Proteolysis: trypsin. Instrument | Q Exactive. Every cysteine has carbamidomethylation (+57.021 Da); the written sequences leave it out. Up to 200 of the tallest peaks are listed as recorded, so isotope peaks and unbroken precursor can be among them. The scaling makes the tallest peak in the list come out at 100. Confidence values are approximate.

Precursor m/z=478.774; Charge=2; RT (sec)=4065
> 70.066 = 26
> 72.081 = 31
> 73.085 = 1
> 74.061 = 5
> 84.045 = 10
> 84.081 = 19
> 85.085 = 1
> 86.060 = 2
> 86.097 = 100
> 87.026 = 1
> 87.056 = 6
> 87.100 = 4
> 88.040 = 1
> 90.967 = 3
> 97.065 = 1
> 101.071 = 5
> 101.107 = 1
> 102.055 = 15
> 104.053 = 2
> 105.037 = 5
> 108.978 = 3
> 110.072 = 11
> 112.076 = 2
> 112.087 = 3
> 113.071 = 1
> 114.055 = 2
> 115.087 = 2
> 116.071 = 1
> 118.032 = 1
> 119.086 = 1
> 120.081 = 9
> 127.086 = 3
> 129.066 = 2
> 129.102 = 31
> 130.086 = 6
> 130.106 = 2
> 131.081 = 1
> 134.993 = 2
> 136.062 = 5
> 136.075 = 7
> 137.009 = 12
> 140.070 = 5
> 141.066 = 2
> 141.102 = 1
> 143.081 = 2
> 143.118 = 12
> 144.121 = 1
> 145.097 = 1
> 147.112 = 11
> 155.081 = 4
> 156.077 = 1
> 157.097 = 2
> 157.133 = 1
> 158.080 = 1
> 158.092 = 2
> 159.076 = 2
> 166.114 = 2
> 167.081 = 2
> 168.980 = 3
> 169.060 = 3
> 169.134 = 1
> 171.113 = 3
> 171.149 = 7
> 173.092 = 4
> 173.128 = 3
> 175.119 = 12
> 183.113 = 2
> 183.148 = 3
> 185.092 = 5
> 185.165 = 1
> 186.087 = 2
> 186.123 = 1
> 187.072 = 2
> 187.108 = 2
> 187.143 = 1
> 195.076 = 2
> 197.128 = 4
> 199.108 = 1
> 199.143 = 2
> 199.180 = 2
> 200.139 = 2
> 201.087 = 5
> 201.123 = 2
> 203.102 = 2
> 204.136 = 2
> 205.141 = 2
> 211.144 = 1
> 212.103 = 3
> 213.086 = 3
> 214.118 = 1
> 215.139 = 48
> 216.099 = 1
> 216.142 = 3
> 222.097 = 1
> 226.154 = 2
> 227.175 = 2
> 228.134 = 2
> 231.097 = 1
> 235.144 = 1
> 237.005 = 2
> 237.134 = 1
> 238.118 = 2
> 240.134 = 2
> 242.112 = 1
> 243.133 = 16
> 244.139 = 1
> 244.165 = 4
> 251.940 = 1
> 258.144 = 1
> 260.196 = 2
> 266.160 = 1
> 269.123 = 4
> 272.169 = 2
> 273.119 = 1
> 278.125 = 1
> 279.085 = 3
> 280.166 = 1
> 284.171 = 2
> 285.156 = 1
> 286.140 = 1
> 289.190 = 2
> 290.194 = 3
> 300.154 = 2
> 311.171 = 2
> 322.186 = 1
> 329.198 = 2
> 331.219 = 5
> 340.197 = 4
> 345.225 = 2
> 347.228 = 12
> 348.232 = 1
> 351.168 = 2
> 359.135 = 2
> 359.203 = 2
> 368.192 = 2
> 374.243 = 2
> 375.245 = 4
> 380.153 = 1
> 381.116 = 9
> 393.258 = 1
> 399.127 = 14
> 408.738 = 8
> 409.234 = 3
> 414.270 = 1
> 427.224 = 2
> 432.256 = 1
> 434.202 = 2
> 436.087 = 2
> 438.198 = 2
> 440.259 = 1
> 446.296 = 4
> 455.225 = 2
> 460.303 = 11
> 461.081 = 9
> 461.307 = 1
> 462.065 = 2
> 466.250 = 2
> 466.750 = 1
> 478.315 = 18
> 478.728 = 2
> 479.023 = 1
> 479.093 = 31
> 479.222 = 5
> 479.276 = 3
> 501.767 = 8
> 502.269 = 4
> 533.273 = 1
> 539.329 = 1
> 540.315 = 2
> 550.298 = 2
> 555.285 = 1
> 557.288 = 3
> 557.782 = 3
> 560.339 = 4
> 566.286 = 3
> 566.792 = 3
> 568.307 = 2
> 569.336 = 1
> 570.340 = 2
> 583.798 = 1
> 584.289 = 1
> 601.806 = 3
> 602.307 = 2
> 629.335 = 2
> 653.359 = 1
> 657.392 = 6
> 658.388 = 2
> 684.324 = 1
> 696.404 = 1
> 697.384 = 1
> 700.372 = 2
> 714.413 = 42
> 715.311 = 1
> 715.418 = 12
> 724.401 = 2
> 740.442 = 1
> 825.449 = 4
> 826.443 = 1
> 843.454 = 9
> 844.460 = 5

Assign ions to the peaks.
immonium L/I (86.10), a2 (215.14), y7 (714.41), y1-H2O (129.10), immonium V (72.08), immonium P (70.07), immonium K-NH3 (84.08), b2 (243.13), immonium E (102.06), y7 M+1 (715.42), y3 (347.23), y1 (147.11), immonium E-H2O (84.05), y8 (843.45), y1-NH3 (130.09), y6 (657.39), immonium N (87.06), y8 M+1 (844.46), y8-H2O (825.45), internal GP (155.08), y4 (446.30), y5 (560.34), immonium L/I M+1 (87.10), internal GPN (269.12), a2 M+1 (216.14), internal GP-CO (127.09), internal PN (212.10), internal SL-CO (173.13), internal EG-H2O (169.06), internal GPNV (368.19), y1-H2O M+1 (130.11), internal VS (187.11), internal SL (201.12), internal SL-H2O (183.11), internal EG (187.07), y6++ (329.20), internal PNV (311.17), internal EG-CO (159.08), b3 (300.15), y2 (260.20), b2 M+1 (244.14), immonium K (101.11), y7-NH3 (697.38), y7-H2O (696.40), internal NV (214.12), immonium K-NH3 M+1 (85.09), internal NV-CO (186.12), immonium V M+1 (73.09), y3 M+1 (348.23)

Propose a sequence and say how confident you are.
LEGPNVSLK (0.99)

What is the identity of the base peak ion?
m/z 86.097, ion immonium L/I, the immonium ion of leucine or isoleucine.

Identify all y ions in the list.
y1, y2, y3, y4, y5, y6, y7 and y8.

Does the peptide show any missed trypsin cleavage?
None.